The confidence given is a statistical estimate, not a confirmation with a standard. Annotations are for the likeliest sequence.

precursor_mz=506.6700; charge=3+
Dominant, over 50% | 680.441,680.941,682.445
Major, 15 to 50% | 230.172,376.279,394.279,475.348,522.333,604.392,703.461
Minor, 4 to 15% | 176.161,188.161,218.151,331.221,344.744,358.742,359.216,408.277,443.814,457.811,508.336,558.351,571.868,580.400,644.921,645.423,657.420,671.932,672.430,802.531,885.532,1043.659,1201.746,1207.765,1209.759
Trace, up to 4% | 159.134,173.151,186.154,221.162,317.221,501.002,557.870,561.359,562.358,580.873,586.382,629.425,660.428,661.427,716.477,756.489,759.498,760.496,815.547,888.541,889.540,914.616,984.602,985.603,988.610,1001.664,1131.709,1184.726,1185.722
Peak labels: y1 +K[TMT6plex] (376.279), y2 +V (475.348), y3 +E (604.392), y4 +V (703.461), y5 +V (802.531), y6 2+ +K[TMT6plex] (580.400), b1 +[TMT6plex]-E (359.216), b2 +K[TMT6plex] (716.477), b2 2+ (358.742), b3 +V (815.547), b3 2+ (408.277), b4 +V (914.616), b4 2+ (457.811), b5 +E (1043.659), b5 2+ (522.333), b6 2+ +V (571.868), y3-H2O (586.382), a1 (331.221), tag ion (230.172)
Likeliest peptide: [TMT6plex]-EK[TMT6plex]VVEVK[TMT6plex] 99%
PTMs: a TMT 6/10/11-plex tag on the N-terminus, a TMT 6/10/11-plex tag on K2 and a TMT 6/10/11-plex tag on K7
Calculated monoisotopic mass: 1516.9797 Da
Error: +5.6 ppm
Matched intensity: 36%
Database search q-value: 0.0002
From protein: 4Fe-4S ferredoxin-type domain-containing protein (Dhaf_3083, B8G045)
Protein positions: 48-54
Measured neutral mass: 1516.988 Da

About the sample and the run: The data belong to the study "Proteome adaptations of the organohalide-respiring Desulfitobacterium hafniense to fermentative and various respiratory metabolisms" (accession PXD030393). The sample was prepared from Desulfitobacterium hafniense DCB-2. Recorded for this sample: strain: DCB-2; material: cells; extract: OFF-Gel peptide fraction; fraction: 07. The enzyme used for digestion was trypsin. Setup: Orbitrap Fusion Lumos, HCD.